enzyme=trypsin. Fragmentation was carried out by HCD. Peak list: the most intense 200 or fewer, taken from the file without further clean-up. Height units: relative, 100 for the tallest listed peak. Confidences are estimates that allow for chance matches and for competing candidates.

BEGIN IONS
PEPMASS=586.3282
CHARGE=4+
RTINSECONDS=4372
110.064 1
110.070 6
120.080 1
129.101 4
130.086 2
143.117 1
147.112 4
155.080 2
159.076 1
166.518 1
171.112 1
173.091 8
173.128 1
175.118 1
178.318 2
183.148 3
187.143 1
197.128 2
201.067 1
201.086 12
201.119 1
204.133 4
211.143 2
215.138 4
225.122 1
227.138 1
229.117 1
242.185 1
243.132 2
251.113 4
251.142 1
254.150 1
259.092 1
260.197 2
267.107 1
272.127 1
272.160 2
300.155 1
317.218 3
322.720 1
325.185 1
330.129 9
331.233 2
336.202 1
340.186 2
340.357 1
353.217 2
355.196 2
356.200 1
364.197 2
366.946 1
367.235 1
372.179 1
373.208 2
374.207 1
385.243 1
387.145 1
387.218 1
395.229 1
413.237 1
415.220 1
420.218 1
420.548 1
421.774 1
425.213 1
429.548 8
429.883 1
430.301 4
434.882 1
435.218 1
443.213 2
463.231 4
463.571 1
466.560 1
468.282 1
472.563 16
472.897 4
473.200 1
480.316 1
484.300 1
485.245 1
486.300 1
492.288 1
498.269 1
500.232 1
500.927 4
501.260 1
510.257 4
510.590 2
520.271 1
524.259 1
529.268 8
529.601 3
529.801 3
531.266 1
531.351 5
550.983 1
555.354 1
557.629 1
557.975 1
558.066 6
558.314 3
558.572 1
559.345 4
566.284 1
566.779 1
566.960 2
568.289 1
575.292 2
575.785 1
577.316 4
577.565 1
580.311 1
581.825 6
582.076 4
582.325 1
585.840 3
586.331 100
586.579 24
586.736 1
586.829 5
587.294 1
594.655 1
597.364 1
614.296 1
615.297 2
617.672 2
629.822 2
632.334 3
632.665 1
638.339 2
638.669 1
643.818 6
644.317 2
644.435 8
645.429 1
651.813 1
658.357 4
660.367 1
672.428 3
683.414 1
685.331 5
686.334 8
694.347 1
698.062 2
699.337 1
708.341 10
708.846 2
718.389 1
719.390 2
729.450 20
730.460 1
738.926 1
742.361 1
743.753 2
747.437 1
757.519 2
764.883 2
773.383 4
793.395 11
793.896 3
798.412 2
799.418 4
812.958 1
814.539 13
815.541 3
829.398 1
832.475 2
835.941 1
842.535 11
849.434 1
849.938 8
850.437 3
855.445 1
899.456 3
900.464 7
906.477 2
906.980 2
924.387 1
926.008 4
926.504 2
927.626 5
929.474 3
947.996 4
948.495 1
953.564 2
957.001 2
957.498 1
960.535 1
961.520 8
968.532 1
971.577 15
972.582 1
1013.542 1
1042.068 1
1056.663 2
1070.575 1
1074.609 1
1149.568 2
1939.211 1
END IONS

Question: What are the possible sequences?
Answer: {"[Acetyl]-AHIKPEMQTAHEIGILTVALK": "high"}

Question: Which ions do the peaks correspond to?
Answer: y1 at 147.11 | y2 at 260.20 | y3 at 331.23 | y4 at 430.30 | y5 at 531.35 | y6 at 644.44 | y6^2+ at 322.72 | y7 at 757.52 | y8 at 814.54 | y9 at 927.63 | y10 at 1056.66 | y11^2+ at 597.36 | y13^2+ at 683.41 | y14^2+ at 747.44 | y15^2+ at 812.96 | y17^2+ at 926.01 | y17^3+ at 617.67 | y18^3+ at 660.37 | y19^3+ at 698.06 | y20^3+ at 743.75 | y20^4+ at 558.07 | b2 at 251.11 | b3 at 364.20 | b4 at 492.29 | b6 at 718.39 | b7 at 849.43 | b7^2+ at 425.21 | b10 at 1149.57 | b10^2+ at 575.29 | b11^2+ at 643.82 | b11^3+ at 429.55 | b12^2+ at 708.34 | b12^3+ at 472.56 | b13^2+ at 764.88 | b13^3+ at 510.26 | b14^2+ at 793.40 | b14^3+ at 529.27 | b15^2+ at 849.94 | b15^3+ at 566.96 | b16^2+ at 906.48 | b17^2+ at 957.00 | b17^3+ at 638.34 | y1-18 at 129.10 | y1-17 at 130.09 | y2-18 at 242.19 | y14-17^2+ at 738.93 | b10-18^2+ at 566.28 | b10-17^2+ at 566.78 | b12-18^2+ at 699.34 | b17-18^2+ at 948.00 | a3 at 336.20 | parent-18^4+ at 581.83 | parent-17^4+ at 582.08 | parent^4+ at 586.33 | internal-IG-28 at 143.12 | internal-TA-18 at 155.08 | internal-IG at 171.11 | internal-TA at 173.09 | internal-LT-28 at 187.14 | internal-LT-18 at 197.13 | internal-LT at 215.14 | internal-EI-18 at 225.12 | internal-EI at 243.13 | internal-TVA-18 at 254.15 | internal-HE at 267.11 | internal-TVA at 272.16 | internal-EIG at 300.16 | internal-KPE at 355.20 | internal-GILT at 385.24 | internal-EIGI at 413.24 | internal-IKPE at 468.28 | Imm-H at 110.07 | internal-KPE isotope at 356.20 | b11^3+ isotope at 429.88 | b12^3+ isotope at 472.90 | b13^3+ isotope at 510.59 | b14^3+ isotope at 529.60 | y20^4+ isotope at 558.31 | parent-17^4+ isotope at 582.33 | parent^4+ isotope at 586.58 | parent^4+ 2nd isotope at 586.83 | b17^3+ isotope at 638.67 | b11^2+ isotope at 644.32 | b12^2+ isotope at 708.85 | b14^2+ isotope at 793.90 | y8 isotope at 815.54 | b15^2+ isotope at 850.44 | b16^2+ isotope at 906.98 | y17^2+ isotope at 926.50 | b17-18^2+ isotope at 948.50 | b17^2+ isotope at 957.50